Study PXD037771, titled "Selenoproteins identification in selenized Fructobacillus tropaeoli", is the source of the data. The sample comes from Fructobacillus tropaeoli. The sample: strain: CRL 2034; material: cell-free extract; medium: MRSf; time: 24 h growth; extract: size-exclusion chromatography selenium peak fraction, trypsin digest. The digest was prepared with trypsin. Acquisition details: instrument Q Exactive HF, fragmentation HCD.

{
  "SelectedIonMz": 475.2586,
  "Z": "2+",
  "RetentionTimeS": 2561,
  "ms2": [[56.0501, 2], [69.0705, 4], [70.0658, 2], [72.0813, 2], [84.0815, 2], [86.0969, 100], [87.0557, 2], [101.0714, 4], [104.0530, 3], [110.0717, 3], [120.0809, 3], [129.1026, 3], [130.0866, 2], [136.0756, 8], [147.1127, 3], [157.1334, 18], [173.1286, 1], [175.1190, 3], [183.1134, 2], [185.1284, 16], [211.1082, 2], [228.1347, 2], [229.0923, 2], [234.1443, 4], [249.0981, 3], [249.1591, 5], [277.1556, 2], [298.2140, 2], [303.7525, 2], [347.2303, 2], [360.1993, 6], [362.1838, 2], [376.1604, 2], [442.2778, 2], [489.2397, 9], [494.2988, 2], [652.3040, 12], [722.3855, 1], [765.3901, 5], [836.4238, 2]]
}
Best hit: INNNFLSK - 99%
PTMs: none
Elemental formula: C42H68N12O13
Error: -0.2 ppm
Share of listed intensity explained: 54%
Bonds covered: 6 of 7
Precursor neutral mass: 948.503 Da
Assignments: [(84.0815, "immonium K-NH3"), (86.0969, "immonium L/I"), (87.0557, "immonium N"), (120.0809, "immonium F"), (129.1026, "y1-H2O"), (130.0866, "y1-NH3"), (147.1127, "y1"), (211.1082, "b2-NH3"), (228.1347, "b2"), (229.0923, "internal-NN"), (234.1443, "y2"), (347.2303, "y3"), (376.1604, "internal-NNF"), (494.2988, "y4"), (722.3855, "y6"), (836.4238, "y7")]